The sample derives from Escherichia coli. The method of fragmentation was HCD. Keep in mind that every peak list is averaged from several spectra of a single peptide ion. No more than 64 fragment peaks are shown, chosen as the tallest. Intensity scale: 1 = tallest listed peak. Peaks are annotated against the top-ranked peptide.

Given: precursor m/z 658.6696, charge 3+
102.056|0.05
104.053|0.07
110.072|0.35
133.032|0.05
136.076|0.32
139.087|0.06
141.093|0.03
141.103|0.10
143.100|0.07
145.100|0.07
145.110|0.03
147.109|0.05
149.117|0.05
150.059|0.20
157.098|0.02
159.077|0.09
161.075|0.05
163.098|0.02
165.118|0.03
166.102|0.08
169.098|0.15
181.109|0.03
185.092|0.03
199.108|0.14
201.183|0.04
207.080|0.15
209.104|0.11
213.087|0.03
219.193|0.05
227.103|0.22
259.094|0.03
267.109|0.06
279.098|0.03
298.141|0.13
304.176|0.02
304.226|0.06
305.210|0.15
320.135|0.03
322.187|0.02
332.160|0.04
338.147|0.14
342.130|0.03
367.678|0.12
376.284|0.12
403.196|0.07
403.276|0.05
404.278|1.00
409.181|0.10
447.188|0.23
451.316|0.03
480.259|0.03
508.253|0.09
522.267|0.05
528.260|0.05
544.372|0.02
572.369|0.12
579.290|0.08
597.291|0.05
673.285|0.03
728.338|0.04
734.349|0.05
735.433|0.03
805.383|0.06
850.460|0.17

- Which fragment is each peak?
  102.056 E immonium
104.053 M immonium
110.072 H immonium
136.076 Y immonium
141.103 internal-PA-CO
150.059 y(1)
169.098 internal-PA
181.109 internal-HA-CO
185.092 internal-DP-CO
199.108 internal-PE-CO
207.080 y(2)
209.104 internal-HA
213.087 internal-DP
227.103 internal-PE
267.109 internal-EH
279.098 internal-YD
298.141 internal-PEA
305.210 cleaved tag
320.135 internal-AEH-H2O
322.187 internal-HAI
332.160 internal-PAY
338.147 internal-AEH
342.130 internal-DPE
376.284 a(1)
404.278 b(1)
409.181 internal-AEHA
447.188 internal-PAYD
528.260 y(5)
544.372 a(3)
572.369 b(3)
597.291 internal-PEAVAE
673.285 internal-PAYDPE
728.338 y(7)
735.433 b(4)
850.460 b(5)

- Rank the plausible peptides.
  [+304.2054]-VPAYDPEAVAEHAIGM [confident]

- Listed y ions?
  y1, y2, y5 and y7.

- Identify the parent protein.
  D-lactate dehydrogenase (ldhA, P52643), residues 97 to 112.

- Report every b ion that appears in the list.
  b1, b3, b4 and b5.